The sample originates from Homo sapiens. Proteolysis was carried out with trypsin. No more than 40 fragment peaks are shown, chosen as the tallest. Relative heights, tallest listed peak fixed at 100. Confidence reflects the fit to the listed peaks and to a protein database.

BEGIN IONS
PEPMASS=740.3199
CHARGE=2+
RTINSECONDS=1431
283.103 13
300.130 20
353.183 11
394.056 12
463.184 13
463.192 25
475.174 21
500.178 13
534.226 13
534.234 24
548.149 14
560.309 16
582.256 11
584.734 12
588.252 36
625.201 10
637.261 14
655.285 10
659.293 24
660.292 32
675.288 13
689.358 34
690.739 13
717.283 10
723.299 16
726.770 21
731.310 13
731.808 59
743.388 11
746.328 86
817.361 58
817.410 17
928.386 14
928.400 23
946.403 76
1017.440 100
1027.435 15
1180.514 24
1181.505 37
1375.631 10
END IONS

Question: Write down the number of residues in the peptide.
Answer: Residues: 13.

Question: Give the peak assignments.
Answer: 283.10 (b3-NH3+), 300.13 (b3+), 463.19 (b4+), 475.17 (y3+), 534.23 (b5+), 588.25 (y4+), 659.29 (y5+), 717.28 (b7-NH3+), 731.31 (p-H2O++), 731.81 (p-NH3++), 746.33 (y6+), 817.36 (y7+), 928.39 (y8-H2O+), 946.40 (y8+), 1017.44 (y9+), 1180.51 (y10+)

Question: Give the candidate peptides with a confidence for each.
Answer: NGQYAEASALY[+79.9663]GR [very strong, 99%]

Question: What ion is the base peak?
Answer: For m/z 1017.440, the assignment is y9+: the last 9 residues (AEASALYGR), charge 1+.

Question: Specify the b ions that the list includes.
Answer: b3, b4 and b5.